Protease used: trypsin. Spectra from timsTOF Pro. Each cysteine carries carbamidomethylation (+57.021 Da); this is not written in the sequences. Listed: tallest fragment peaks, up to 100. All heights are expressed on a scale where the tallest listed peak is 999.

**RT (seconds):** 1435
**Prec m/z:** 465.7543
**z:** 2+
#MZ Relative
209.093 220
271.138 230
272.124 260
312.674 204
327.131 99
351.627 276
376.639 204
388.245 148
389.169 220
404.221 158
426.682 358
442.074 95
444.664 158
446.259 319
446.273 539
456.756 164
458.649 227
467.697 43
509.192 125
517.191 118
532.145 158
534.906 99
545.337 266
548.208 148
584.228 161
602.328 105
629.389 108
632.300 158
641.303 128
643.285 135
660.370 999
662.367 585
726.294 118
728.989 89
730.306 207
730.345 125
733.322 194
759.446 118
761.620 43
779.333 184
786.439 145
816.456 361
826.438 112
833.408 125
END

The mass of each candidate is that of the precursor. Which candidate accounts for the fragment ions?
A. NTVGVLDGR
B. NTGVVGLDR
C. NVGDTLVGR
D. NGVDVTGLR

The answer is D.

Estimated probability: 0.99
Assigned peaks:
- b3, 271.138
- int(GVD), 272.124
- y4, 446.273
- precursor-H2O++, 456.756
- y5, 545.337
- y6, 660.370
- y7, 759.446
- y8, 816.456